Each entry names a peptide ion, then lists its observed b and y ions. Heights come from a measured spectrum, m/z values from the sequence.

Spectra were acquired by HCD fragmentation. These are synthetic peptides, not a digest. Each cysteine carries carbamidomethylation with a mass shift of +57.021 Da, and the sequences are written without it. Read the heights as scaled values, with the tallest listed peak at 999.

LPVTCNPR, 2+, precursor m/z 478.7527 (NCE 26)
211.144 120 b2
272.172 20 y2
310.213 30 b3
373.684 20 y6++
386.215 20 y3
422.211 999 y7++
546.245 80 y4
647.293 390 y5
746.361 300 y6
843.414 130 y7

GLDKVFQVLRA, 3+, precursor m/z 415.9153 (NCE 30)
171.113 210 b2
229.658 30 y4++
246.156 120 y2
286.140 20 b3
359.240 649 y3
414.235 70 b4
458.309 999 y4
480.803 100 y8++
513.303 230 b5
538.317 280 y9++
586.367 460 y5
660.372 120 b6
733.436 919 y6
788.430 60 b7
832.504 519 y7

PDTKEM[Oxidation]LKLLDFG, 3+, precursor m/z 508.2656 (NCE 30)
213.087 370 b2
223.108 849 y2
286.140 30 b5++
314.135 110 b3
338.135 50 y3
416.199 40 b7++
442.230 120 b4
480.247 270 b8++
536.789 370 b9++
571.272 60 b5
593.331 400 b10++
605.331 190 y10++
650.844 999 b11++
655.855 150 y11++
692.398 100 y6
713.368 300 y12++
831.392 100 b7

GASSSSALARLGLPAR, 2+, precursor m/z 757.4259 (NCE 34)
129.066 170 b2
175.119 999 y1
216.098 190 b3
303.130 80 b4
343.209 380 y3
483.814 80 y9++
513.314 210 y5
519.333 50 y10++
548.231 90 b7
562.849 130 y11++
626.398 290 y6
649.881 80 y13++
693.397 90 y14++
888.453 150 b10
1001.537 80 b11
1058.559 90 b12
1171.643 549 b13
1211.722 60 y12
1339.733 350 b15

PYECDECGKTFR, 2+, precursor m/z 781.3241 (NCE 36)
175.119 330 y1
261.123 729 b2
322.187 180 y2
390.166 360 b3
423.235 420 y3
506.729 30 y8++
550.197 40 b4
551.330 40 y4
586.745 170 y9++
608.352 380 y5
651.266 130 y10++
665.224 60 b5
732.798 220 y11++
768.382 599 y6
897.425 799 y7
1012.452 569 y8
1172.482 939 y9
1301.525 999 y10
1464.588 320 y11

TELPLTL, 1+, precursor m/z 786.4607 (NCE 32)
132.102 10 y1
231.098 529 b2
233.150 400 y2
344.182 160 b3
346.234 70 y3
441.234 190 b4
443.286 999 y4
554.318 30 b5
556.370 130 y5
655.366 50 b6

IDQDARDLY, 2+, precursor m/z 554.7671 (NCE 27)
182.081 390 y1
229.118 380 b2
295.165 40 y2
350.175 20 b6++
357.177 70 b3
407.688 190 b7++
440.712 160 y7++
464.230 40 b8++
472.204 40 b4
498.225 30 y8++
566.293 90 y4
637.330 380 y5
699.342 90 b6
752.357 539 y6
814.369 330 b7
880.416 659 y7
927.453 290 b8
995.443 999 y8

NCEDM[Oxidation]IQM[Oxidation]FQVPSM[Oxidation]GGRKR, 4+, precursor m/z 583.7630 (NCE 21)
175.119 30 y1
275.081 130 b2
302.164 50 y8+++
377.873 30 y10+++
404.123 30 b3
426.896 100 y11+++
452.743 909 y8++
475.908 180 y12+++
502.277 619 y9++
518.594 310 y13+++
556.289 90 y14+++
566.306 909 y10++
605.301 30 y15+++
639.840 889 y11++
643.643 60 y16+++
666.186 310 b5
686.657 160 y17+++
713.358 999 y12++
740.001 10 y18+++
777.387 210 y13++
779.270 210 b6
833.929 10 y14++
907.328 140 b7
1054.364 110 b8
1201.432 20 b9

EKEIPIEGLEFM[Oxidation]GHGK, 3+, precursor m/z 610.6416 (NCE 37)
147.113 137 y1
204.134 537 y2
258.145 524 b2
273.129 25 y5++
299.166 125 b5++
341.193 812 y3
346.663 125 y6++
387.187 799 b3
398.215 999 y4
411.184 112 y7++
420.229 37 b7++
448.740 25 b8++
467.726 50 y8++
500.271 599 b4
545.250 475 y5
560.758 75 y10++
597.324 487 b5
617.300 50 y11++
665.827 325 y12++
710.408 162 b6
821.361 674 y7
839.451 25 b7
896.472 250 b8
934.445 137 y8
991.467 512 y9
1009.556 37 b9
1120.509 450 y10
1138.599 25 b10
1233.593 75 y11
1330.646 50 y12

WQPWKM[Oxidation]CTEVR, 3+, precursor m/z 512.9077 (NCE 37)
175.119 526 y1
274.187 999 y2
315.145 228 b2
403.230 158 y3
437.207 35 b6++
470.223 280 y7++
504.278 333 y4
563.263 263 y8++
611.789 350 y9++
664.308 701 y5
811.344 648 y6
939.439 491 y7
1125.518 123 y8

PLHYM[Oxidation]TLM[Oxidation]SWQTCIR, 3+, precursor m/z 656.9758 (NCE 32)
175.119 170 y1
211.144 20 b2
288.203 30 y2
329.655 60 b5++
348.203 70 b3
380.178 150 b6++
432.213 20 y6++
436.720 100 b7++
448.234 140 y3
510.238 100 b8++
511.266 70 b4
549.281 649 y4
553.754 20 b9++
658.302 110 b5
677.340 999 y5
759.349 230 b6
863.419 320 y6
872.433 290 b7
950.451 579 y7
1019.469 100 b8
1097.487 150 y8
1106.501 140 b9